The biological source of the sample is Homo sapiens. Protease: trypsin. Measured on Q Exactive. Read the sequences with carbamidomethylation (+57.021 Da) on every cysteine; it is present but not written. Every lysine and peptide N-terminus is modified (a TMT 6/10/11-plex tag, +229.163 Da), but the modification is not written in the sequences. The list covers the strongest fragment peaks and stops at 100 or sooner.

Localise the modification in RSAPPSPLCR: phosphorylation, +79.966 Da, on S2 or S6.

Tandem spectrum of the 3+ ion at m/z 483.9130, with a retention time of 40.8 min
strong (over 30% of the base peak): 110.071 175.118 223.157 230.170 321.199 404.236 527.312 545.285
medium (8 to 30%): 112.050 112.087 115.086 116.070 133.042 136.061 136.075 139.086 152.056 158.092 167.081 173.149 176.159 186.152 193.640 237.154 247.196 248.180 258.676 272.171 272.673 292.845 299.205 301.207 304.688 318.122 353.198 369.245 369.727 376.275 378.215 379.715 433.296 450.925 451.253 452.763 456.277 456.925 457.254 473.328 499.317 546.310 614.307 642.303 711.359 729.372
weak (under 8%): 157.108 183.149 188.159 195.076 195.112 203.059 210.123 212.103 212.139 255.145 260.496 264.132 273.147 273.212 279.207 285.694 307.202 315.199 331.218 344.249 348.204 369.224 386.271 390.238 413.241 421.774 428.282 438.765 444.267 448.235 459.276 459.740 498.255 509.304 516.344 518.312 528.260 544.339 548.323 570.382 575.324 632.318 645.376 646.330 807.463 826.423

Take b2^2 at 237.154, b3^2 at 272.673 and b4^2 at 321.199: this evidence fits S6 and not S2. Modification site S6, peptide RSAPPS(ph)PLCR.

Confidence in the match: high, 99%
Peak identities: y1 +R (175.12), y3 +LC (448.24), y4 +P (545.29), y4^2 (273.15), b1 +R (386.27), b1^2 (193.64), b2^2 +S (237.15), b3 +A (544.34), b3^2 (272.67), b4^2 +P (321.20), b5^2 +P (369.73), y1-H2O (157.11), y1-NH3 (158.09), y2-NH3 (318.12), y4-NH3 (528.26), y5-H3PO4 (614.31), y6-H3PO4 (711.36), b2-NH3 (456.28), b3-NH3 (527.31), b6-H3PO4 (807.46), b6-H3PO4^2 (404.24), b7-H3PO4^2 (452.76), b8-H3PO4^2 (509.30), a3 (516.34), p-H3PO4^3 (451.25), immonium R-NH3 (112.09), immonium C(cam) (133.04), tag ion (230.17)